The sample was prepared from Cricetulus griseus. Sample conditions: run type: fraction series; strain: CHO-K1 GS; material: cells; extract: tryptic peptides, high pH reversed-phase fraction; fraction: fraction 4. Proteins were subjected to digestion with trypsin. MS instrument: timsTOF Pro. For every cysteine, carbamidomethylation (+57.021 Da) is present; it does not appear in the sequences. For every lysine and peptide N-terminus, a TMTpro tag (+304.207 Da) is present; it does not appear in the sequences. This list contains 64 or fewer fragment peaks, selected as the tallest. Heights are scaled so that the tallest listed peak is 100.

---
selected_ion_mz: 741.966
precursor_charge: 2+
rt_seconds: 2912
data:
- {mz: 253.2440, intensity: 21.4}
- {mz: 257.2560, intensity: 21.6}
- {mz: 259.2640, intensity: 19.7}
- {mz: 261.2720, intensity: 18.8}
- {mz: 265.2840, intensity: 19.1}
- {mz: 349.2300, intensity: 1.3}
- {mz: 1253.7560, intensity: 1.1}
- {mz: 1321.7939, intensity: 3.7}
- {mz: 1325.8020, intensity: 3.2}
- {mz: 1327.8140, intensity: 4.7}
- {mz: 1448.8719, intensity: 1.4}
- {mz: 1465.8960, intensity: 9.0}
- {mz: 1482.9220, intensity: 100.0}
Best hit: KVISSANR
Assignment confidence: tentative, 60%
Precursor neutral mass: 1481.917 Da
Peaks accounted for: 1482.92 is prec